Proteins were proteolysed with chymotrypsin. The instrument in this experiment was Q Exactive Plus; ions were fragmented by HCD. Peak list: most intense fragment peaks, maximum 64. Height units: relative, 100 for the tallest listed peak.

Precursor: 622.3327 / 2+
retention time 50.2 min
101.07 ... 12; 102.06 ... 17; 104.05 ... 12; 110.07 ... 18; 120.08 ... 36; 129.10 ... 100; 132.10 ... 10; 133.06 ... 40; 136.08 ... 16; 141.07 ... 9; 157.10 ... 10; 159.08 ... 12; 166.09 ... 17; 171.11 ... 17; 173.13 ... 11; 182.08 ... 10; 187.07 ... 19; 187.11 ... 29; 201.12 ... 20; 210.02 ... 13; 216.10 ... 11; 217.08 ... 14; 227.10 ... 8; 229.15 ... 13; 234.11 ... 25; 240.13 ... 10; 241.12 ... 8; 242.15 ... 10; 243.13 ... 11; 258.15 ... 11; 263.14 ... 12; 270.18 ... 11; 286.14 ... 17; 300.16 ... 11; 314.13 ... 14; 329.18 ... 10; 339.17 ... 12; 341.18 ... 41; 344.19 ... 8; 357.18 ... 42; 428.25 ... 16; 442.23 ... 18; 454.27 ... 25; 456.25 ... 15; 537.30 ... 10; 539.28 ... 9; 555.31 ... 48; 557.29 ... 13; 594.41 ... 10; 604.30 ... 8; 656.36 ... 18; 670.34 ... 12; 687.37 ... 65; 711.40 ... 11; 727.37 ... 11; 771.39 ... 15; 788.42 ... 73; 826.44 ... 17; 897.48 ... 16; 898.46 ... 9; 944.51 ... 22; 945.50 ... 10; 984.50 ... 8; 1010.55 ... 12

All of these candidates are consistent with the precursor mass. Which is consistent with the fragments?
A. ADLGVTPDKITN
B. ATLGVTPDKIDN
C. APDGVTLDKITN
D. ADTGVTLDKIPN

(A)
b and y ions with a match: 12 for A, 2 for B, 4 for C and 2 for D.

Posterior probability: 0.99
Interpreted peaks: 788.42 y7; 687.37 y6; 555.31 PDKIT internal; 357.18 b4; 341.18 PDK internal; 133.06 y1; 234.11 y2; 454.27 PDKI internal; 944.51 y9; 187.07 b2; 442.23 TPDK internal; 286.14 DLG internal; 428.25 a5; 771.39 y7-NH3; 456.25 b5; 314.13 TPD internal; 217.08 y2-NH3; 557.29 b6; 1010.55 b10; 159.08 a2; 670.34 y6-NH3; 339.17 b4-H2O; 300.16 b3; 216.10 y2-H2O; 270.18 LGV internal; 258.15 GVT internal; 240.13 GVT-H2O internal; 329.18 y3-H2O; 539.28 b6-H2O; 344.19 y6++